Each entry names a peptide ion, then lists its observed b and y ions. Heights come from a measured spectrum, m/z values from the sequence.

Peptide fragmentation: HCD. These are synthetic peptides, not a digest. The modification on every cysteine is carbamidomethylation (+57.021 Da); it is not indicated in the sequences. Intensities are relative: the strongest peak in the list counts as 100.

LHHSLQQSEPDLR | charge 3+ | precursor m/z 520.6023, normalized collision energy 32
175.1190 (rel. 10) [y1]
238.1242 (rel. 1) [b4++]
250.6450 (rel. 21) [y4++]
251.1503 (rel. 16) [b2]
288.2030 (rel. 100) [y2]
294.6663 (rel. 4) [b5++]
315.1663 (rel. 1) [y5++]
358.6956 (rel. 24) [b6++]
388.2092 (rel. 11) [b3]
403.2299 (rel. 8) [y3]
422.7249 (rel. 18) [b7++]
466.2408 (rel. 16) [b8++]
475.2412 (rel. 11) [b4]
500.2827 (rel. 82) [y4]
530.7621 (rel. 3) [b9++]
588.3253 (rel. 13) [b5]
629.3253 (rel. 19) [y5]
655.3284 (rel. 3) [y11++]
716.3574 (rel. 63) [y6]
723.8578 (rel. 1) [y12++]
844.4159 (rel. 22) [y7]
931.4744 (rel. 1) [b8]
972.4745 (rel. 1) [y8]
1060.5171 (rel. 1) [b9]
1172.5906 (rel. 1) [y10]

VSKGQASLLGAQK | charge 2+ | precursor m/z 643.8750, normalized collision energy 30
147.1128 (rel. 14) [y1]
187.1077 (rel. 8) [b2]
275.1714 (rel. 10) [y2]
315.2027 (rel. 9) [b3]
346.2085 (rel. 7) [y3]
372.2242 (rel. 8) [b4]
403.2299 (rel. 32) [y4]
471.2744 (rel. 1) [b10++]
500.2827 (rel. 10) [b5]
506.7929 (rel. 1) [b11++]
516.3140 (rel. 16) [y5]
550.8248 (rel. 100) [y11++]
570.8222 (rel. 1) [b12++]
571.3198 (rel. 10) [b6]
594.3408 (rel. 78) [y12++]
629.3981 (rel. 9) [y6]
658.3519 (rel. 3) [b7]
716.4301 (rel. 28) [y7]
771.4359 (rel. 5) [b8]
787.4672 (rel. 37) [y8]
884.5200 (rel. 7) [b9]
915.5258 (rel. 15) [y9]
941.5414 (rel. 3) [b10]
972.5472 (rel. 94) [y10]
1012.5786 (rel. 8) [b11]
1100.6422 (rel. 9) [y11]
1140.6372 (rel. 6) [b12]
1187.6743 (rel. 3) [y12]

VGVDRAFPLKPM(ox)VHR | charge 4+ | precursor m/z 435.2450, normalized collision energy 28
157.0972 (rel. 3) [b2]
175.1190 (rel. 4) [y1]
219.1163 (rel. 1) [y5+++]
312.1779 (rel. 1) [y2]
328.1709 (rel. 14) [y5++]
331.8603 (rel. 1) [y8+++]
373.2032 (rel. 1) [b7++]
392.2184 (rel. 4) [y6++]
411.2463 (rel. 1) [y3]
448.7604 (rel. 1) [y7++]
456.5958 (rel. 2) [y11+++]
494.9381 (rel. 4) [y12+++]
497.2867 (rel. 9) [y8++]
527.2936 (rel. 1) [b5]
527.9609 (rel. 15) [y13+++]
542.3191 (rel. 2) [b10++]
546.9681 (rel. 100) [y14+++]
558.2817 (rel. 1) [y4]
570.8210 (rel. 1) [y9++]
598.3307 (rel. 1) [b6]
606.3395 (rel. 1) [y10++]
655.3344 (rel. 16) [y5]
664.3632 (rel. 1) [b12++]
745.3992 (rel. 1) [b7]
783.4294 (rel. 2) [y6]
993.5662 (rel. 1) [y8]

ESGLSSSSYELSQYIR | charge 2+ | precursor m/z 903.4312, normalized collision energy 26
175.1190 (rel. 25) [y1]
217.0819 (rel. 6) [b2]
274.1034 (rel. 41) [b3]
288.2030 (rel. 16) [y2]
387.1874 (rel. 20) [b4]
451.2664 (rel. 28) [y3]
474.2195 (rel. 13) [b5]
561.2515 (rel. 6) [b6]
579.3250 (rel. 24) [y4]
623.3091 (rel. 1) [y10++]
648.2835 (rel. 4) [b7]
666.3569 (rel. 72) [y5]
666.8251 (rel. 1) [y11++]
710.3412 (rel. 4) [y12++]
735.3156 (rel. 4) [b8]
766.8832 (rel. 2) [y13++]
779.4410 (rel. 46) [y6]
795.3939 (rel. 3) [y14++]
838.9099 (rel. 1) [y15++]
898.3788 (rel. 4) [b9]
908.4836 (rel. 59) [y7]
1027.4215 (rel. 5) [b10]
1071.5470 (rel. 50) [y8]
1140.5055 (rel. 6) [b11]
1158.5790 (rel. 64) [y9]
1245.6110 (rel. 67) [y10]
1332.6431 (rel. 68) [y11]
1355.5962 (rel. 1) [b13]
1419.6750 (rel. 100) [y12]
1518.6594 (rel. 2) [b14]
1532.7592 (rel. 3) [y13]
1589.7805 (rel. 3) [y14]
1631.7435 (rel. 1) [b15]

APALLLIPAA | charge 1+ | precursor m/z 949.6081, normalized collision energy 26
169.0972 (rel. 2) [b2]
240.1343 (rel. 2) [b3]
258.1448 (rel. 6) [y3]
353.2183 (rel. 9) [b4]
371.2289 (rel. 3) [y4]
466.3024 (rel. 24) [b5]
484.3130 (rel. 1) [y5]
579.3865 (rel. 100) [b6]
597.3970 (rel. 1) [y6]
692.4705 (rel. 59) [b7]
710.4811 (rel. 1) [y7]
789.5233 (rel. 1) [b8]
860.5604 (rel. 1) [b9]

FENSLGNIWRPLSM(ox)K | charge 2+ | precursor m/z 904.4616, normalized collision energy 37
147.1128 (rel. 19) [y1]
277.1183 (rel. 100) [b2]
381.1802 (rel. 15) [y3]
391.1612 (rel. 25) [b3]
478.1932 (rel. 19) [b4]
591.3171 (rel. 15) [y5]
747.4182 (rel. 13) [y6]
933.4975 (rel. 24) [y7]
1046.5815 (rel. 13) [y8]
1160.6245 (rel. 7) [y9]
1217.6062 (rel. 42) [b10]
1217.6460 (rel. 42) [y10]
1330.7300 (rel. 9) [y11]
1417.7621 (rel. 8) [y12]

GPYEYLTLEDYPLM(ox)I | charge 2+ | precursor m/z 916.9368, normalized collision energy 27
155.0815 (rel. 6) [b2]
279.1373 (rel. 56) [y2]
392.2214 (rel. 8) [y3]
447.1874 (rel. 7) [b4]
489.2741 (rel. 100) [y4]
652.3375 (rel. 11) [y5]
723.3348 (rel. 7) [b6]
824.3825 (rel. 10) [b7]
896.4070 (rel. 8) [y7]
1110.5387 (rel. 7) [y9]
1181.5361 (rel. 10) [b10]
1344.5994 (rel. 24) [b11]

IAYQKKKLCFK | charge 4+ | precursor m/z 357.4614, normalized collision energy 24
147.1128 (rel. 2) [y1]
185.1284 (rel. 1) [b2]
284.1516 (rel. 1) [y4++]
294.1812 (rel. 1) [y2]
348.1991 (rel. 2) [y5++]
412.2466 (rel. 2) [y6++]
414.9058 (rel. 23) [y9+++]
438.5848 (rel. 100) [y10+++]
454.2119 (rel. 1) [y3]
476.2940 (rel. 6) [y7++]
540.3234 (rel. 12) [y8++]
567.2960 (rel. 2) [y4]
621.8550 (rel. 11) [y9++]
695.3909 (rel. 1) [y5]
823.4858 (rel. 1) [y6]